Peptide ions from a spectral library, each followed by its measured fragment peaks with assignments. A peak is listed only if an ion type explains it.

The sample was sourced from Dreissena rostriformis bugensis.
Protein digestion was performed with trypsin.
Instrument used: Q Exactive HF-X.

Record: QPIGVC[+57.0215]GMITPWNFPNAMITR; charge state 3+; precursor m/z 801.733
101.071 292 a1+
104.053 169 imm. M
120.081 750 imm. F
143.118 135 int IG-CO
159.092 288 imm. W
171.113 205 int IG
175.119 434 y1+
183.150 149 int PI-CO
197.129 153 int IT-H2O
199.108 156 int TP
211.145 186 int PI
212.105 203 int PN
215.140 223 int IT
226.118 156 b2+
256.145 484 int PW-CO
276.167 165 y2+
283.141 216 int PNA
284.140 674 int PW
339.202 193 b3+
349.100 275 int C[+57.0215]GM
379.197 318 b4-NH3+
398.183 770 int PWN
401.716 338 y7++
414.179 156 int PNAM
478.267 569 b5-NH3+
495.296 168 b5+
499.231 162 int TPWN
545.250 291 int PWNF
591.327 173 y5+
673.835 263 y11++
694.342 252 b7-H2O+
695.313 211 b7-NH3+
705.375 275 y6+
712.345 203 b7+
784.402 161 y7-H2O+
785.398 289 y7-NH3+
825.375 295 b8-H2O+
843.399 522 b8+
938.456 275 b9-H2O+
949.498 847 y8+
956.470 250 b9+
1039.491 303 b10-H2O+
1040.508 286 b10-NH3+
1057.518 283 b10+
1063.542 999 y9+
1249.609 200 y10+
1329.620 204 y11-NH3+
1346.672 710 y11+
Confidence: 0.99

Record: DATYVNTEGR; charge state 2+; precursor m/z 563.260
102.055 145 imm. E
136.076 479 imm. Y
159.077 471 a2+
169.060 89 b2-H2O+
175.118 152 y1+
187.071 493 b2+
232.140 131 y2+
270.109 355 b3-H2O+
288.119 237 b3+
433.173 160 b4-H2O+
462.226 111 y4+
559.248 132 y5-NH3+
576.274 771 y5+
658.314 76 y6-NH3+
675.342 999 y6+
838.406 580 y7+
Confidence: 0.99

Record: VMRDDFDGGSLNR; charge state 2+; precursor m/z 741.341
104.054 59 imm. M
112.087 67 imm. R-NH3
175.120 307 y1+
203.121 163 a2+
231.117 50 b2+
272.135 145 y2-NH3+
387.217 83 b3+
485.220 50 b4-NH3+
502.241 98 b4+
586.297 70 y6-NH3+
603.321 999 y6+
617.272 391 b5+
626.292 69 y11++
718.344 134 y7+
732.338 168 precursor-H2O++
732.833 285 precursor-NH3++
865.414 337 y8+
879.366 622 b7+
980.444 124 y9+
1062.427 76 b10-H2O+
1080.434 148 b10+
1095.468 196 y10+
1165.527 59 a11+
1193.514 85 b11+
1234.549 86 y11-NH3+
1307.562 93 b12+
Confidence: 0.99

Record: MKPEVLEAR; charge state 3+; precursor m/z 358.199
102.055 149 imm. E
104.053 228 imm. M
112.087 71 imm. R-NH3
158.092 222 y1-NH3+
175.119 810 y1+
179.097 57 y3-H2O++
229.132 123 y2-NH3+
246.156 856 y2+
260.143 45 b2+
326.171 292 int PEV
375.198 999 y3+
407.228 42 y7++
454.265 82 int KPEV
469.212 71 b4-NH3+
488.283 567 y4+
568.277 101 b5-NH3+
585.307 56 b5+
587.352 111 y5+
813.448 167 y7+
Confidence: 0.98

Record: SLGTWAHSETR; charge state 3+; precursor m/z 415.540
102.055 124 imm. E
110.072 318 imm. H
112.087 58 imm. R-NH3
158.092 83 y1-NH3+
159.092 428 imm. W
173.129 999 a2+
175.119 476 y1+
183.113 154 b2-H2O+
201.123 248 b2+
240.134 67 b3-H2O+
258.148 129 b3+
276.163 201 y2+
315.155 110 y5++
435.200 69 y7-NH3++
443.710 61 y7++
492.241 212 y4+
522.746 62 y9++
523.246 66 y9++ 13C
629.299 349 y5+
700.332 275 y6+
886.413 77 y7+
Confidence: 0.99

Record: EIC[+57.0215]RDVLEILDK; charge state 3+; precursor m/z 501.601
102.055 135 a1+
129.102 291 y1-H2O+
130.086 123 y1-NH3+
133.043 187 imm. C(cam)
147.113 357 y1+
201.123 39 int LD-CO
215.139 519 a2+
225.123 89 b2-H2O+
229.118 61 int LD
243.134 321 b2+
245.114 42 y2-NH3+
262.140 569 y2+
272.135 77 int RD
328.644 68 b5-H2O++
356.218 97 int LEI
375.224 437 y3+
385.154 56 b3-H2O+
432.165 132 int C[+57.0215]RD
488.308 313 y4+
541.250 95 b4-H2O+
599.337 147 y5-H2O+
617.346 295 y5+
630.834 57 y10++
656.282 999 b5-H2O+
674.292 180 b5+
730.434 187 y6+
755.349 403 b6-H2O+
773.362 224 b6+
858.445 50 a7+
868.434 102 b7-H2O+
886.451 84 b7+
Confidence: 0.99